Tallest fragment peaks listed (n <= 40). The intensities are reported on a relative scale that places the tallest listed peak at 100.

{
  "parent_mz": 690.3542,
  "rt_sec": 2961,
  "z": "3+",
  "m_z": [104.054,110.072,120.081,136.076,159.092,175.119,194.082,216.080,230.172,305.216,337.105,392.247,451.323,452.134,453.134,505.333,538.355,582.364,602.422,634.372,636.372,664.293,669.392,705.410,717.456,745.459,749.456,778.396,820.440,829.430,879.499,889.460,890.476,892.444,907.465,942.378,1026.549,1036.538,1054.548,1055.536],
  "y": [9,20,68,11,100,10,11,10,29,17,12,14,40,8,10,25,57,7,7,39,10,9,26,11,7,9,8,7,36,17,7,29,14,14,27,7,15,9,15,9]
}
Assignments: 159.092 = imm. W; 120.081 = imm. F; 538.355 = y2+; 451.323 = y1+; 634.372 = b3+; 820.440 = b5+; 889.460 = b6-H2O+; 907.465 = b6+; 669.392 = y3+; 505.333 = b2+; 305.216 = cleaved tag; 829.430 = y4+; 1054.548 = b7+; 1026.549 = a7+; 392.247 = b1+; 705.410 = b4+; 104.054 = imm. M; 1036.538 = b7-H2O+
Peptide candidates:
1. [TMTpro]-SIEADSFWC[Carbamidomethyl]MSK[TMTpro]: 99%
Modified residues: a TMTpro tag on the N-terminus, carbamidomethylation on C9 and a TMTpro tag on K12 | Molecular formula: C79[13C]14H143N17[15N]4O27S2 | Calculated monoisotopic mass: 2068.0255 Da | Precursor error: +7.4 ppm | Intensity explained: 70% | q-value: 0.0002 | Protein's organism: Mus musculus | Measured neutral mass: 2068.041 Da | Residues the ladder does not order: none

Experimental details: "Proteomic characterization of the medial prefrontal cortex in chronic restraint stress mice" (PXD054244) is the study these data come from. The analysed material came from Mus musculus. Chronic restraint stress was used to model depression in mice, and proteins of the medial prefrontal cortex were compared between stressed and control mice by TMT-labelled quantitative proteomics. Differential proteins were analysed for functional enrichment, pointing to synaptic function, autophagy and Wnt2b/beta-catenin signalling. Recorded for this sample: material: medial prefrontal cortex. For digestion, trypsin was used. For these measurements the instrument was Orbitrap Fusion Lumos.